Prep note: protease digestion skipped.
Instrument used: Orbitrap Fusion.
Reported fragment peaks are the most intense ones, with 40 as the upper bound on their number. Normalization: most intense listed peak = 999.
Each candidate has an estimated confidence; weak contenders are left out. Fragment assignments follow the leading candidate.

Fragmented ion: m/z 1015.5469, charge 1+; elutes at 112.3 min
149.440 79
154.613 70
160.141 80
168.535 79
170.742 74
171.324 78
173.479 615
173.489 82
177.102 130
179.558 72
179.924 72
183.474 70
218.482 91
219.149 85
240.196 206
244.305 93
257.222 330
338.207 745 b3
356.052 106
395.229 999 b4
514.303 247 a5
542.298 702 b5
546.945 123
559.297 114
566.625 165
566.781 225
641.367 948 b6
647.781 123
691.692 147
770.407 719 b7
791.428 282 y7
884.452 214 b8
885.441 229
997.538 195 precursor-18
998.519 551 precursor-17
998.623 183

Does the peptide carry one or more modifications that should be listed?
Yes, as follows: cyclisation to pyroglutamate on the N-terminus.

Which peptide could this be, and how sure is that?
[Gln->pyro-Glu]-QILGFVENL
Confidence in the match: 99%

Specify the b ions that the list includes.
b3, b4, b5, b6, b7 and b8.